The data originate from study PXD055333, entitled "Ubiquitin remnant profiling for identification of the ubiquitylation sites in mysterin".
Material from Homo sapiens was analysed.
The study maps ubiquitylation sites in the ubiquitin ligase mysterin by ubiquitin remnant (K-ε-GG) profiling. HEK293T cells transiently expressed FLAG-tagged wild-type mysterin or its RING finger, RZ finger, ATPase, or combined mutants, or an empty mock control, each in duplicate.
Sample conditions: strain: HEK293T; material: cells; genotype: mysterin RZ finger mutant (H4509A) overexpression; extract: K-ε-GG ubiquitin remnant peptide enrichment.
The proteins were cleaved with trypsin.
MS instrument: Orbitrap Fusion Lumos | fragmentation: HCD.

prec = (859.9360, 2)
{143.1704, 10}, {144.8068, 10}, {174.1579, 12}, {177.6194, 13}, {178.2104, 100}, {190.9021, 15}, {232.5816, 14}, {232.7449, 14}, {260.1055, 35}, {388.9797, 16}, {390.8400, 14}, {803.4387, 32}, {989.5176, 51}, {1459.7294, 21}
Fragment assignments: 803.4387 is y7+, 989.5176 is y8+ +W, 260.1055 is b2+ +VC[Carbamidomethyl]
Call: VC[Carbamidomethyl]VEK[GG]WNLLNSSR - 90%
Mods: carbamidomethylation on C2 and a diglycine remnant of ubiquitin on K5
Elemental formula: C73H119N23O23S
Calculated mass: 1717.8570 Da
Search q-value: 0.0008
Protein: Eukaryotic elongation factor 2 kinase (EEF2K, O00418)
Residues: 481-493
Measured neutral mass: 1717.857 Da